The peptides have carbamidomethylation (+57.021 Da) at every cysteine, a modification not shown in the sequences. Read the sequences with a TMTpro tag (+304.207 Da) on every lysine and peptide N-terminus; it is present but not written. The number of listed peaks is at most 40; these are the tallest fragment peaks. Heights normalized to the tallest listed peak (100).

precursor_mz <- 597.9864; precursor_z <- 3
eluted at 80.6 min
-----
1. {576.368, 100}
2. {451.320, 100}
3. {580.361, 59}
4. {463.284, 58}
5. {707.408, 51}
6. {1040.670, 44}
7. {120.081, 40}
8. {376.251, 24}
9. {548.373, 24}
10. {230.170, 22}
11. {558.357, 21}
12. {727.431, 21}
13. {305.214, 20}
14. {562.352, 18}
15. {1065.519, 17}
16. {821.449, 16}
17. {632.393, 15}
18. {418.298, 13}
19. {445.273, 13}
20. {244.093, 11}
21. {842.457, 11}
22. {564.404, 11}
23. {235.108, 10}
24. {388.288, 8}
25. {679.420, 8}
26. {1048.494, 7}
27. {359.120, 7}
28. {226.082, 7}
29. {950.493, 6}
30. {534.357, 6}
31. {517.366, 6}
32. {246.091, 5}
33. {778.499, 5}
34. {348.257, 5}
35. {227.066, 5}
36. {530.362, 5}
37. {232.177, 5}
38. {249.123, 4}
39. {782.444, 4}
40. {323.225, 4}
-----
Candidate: ASLMNEDFEK - very high
Calculated mass: 1790.9370 Da | Precursor mass error: +0.2 ppm | Share of listed intensity explained: 79% | Protein's organism: Mus musculus | Observed mass: 1790.937 Da
Fragment assignments: 120.081: imm. F, 226.082: internal NE-H2O, 244.093: internal NE, 246.091: internal MN, 305.214: cleaved tag, 348.257: a1, 359.120: internal NED, 376.251: b1, 445.273: b2-H2O, 451.320: y1, 463.284: b2, 548.373: a3, 558.357: b3-H2O, 562.352: y2-H2O, 576.368: b3, 580.361: y2, 707.408: b4, 727.431: y3, 821.449: b5, 842.457: y4, 950.493: b6, 1048.494: b7-NH3, 1065.519: b7

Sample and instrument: Origin (species): Mus musculus. The sample: material: chondrocytes; extract: total protein (unenriched); fraction: 01. The proteins had been digested by trypsin. Measurements were performed with Orbitrap Fusion Lumos as the instrument.